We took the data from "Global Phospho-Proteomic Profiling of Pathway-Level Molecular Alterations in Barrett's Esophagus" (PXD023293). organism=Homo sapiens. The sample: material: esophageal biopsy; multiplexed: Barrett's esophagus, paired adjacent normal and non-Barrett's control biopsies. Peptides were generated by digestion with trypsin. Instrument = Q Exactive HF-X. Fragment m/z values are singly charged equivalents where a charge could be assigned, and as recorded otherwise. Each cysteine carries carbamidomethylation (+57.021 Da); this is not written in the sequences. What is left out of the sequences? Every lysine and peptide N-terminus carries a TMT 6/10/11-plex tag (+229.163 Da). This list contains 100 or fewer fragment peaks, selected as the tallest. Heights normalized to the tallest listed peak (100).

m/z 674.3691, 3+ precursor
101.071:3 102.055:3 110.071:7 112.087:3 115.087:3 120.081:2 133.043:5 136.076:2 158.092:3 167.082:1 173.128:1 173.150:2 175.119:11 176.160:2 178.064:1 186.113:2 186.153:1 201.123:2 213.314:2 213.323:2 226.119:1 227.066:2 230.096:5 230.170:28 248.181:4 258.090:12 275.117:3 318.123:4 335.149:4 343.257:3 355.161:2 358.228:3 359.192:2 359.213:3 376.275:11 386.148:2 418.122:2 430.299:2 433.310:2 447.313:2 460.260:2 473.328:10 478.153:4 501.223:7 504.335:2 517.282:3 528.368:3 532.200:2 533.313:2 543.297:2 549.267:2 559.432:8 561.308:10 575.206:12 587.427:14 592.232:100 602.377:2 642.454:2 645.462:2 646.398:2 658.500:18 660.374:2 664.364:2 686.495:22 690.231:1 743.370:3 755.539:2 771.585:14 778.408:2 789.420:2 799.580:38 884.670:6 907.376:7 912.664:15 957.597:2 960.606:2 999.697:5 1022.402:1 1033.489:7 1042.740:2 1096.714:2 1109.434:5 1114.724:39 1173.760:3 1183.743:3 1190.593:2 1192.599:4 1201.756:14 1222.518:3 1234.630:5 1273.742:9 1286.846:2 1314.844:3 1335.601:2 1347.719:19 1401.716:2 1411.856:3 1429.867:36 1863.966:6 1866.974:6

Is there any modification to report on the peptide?
No.

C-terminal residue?
The residue is arginine (R).

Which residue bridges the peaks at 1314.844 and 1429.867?
The step is 115.023; aspartate (D) has residue mass 115.027 and matches it.

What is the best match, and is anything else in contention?
KVLISDSLDPCCR (99%)

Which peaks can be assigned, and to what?
175.119 = y1, 335.149 = y2, 592.232 = y4, 907.376 = y7, 1022.402 = y8, 1109.434 = y9, 1222.518 = y10, 1335.601 = y11, 587.427 = b1, 686.495 = b2, 799.580 = b3, 912.664 = b4, 999.697 = b5, 1114.724 = b6, 1201.756 = b7, 1314.844 = b8, 1429.867 = b9, 158.092 = y1-NH3, 318.123 = y2-NH3, 478.153 = y3-NH3, 575.206 = y4-NH3, 690.231 = y5-NH3, 1096.714 = b6-H2O, 1183.743 = b7-H2O, 1411.856 = b9-H2O, 559.432 = a1, 658.500 = a2, 771.585 = a3, 884.670 = a4, 1173.760 = a7, 1286.846 = a8, 173.128 = IS-CO internal, 201.123 = IS internal, 230.096 = PC-CO internal, 258.090 = PC internal, 418.122 = PCC internal, 112.087 = imm(R-NH3), 133.043 = imm(C(cam)), 230.170 = intact tag

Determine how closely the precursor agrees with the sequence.
The theoretical m/z is 674.3690, which gives an error of +0.2 ppm.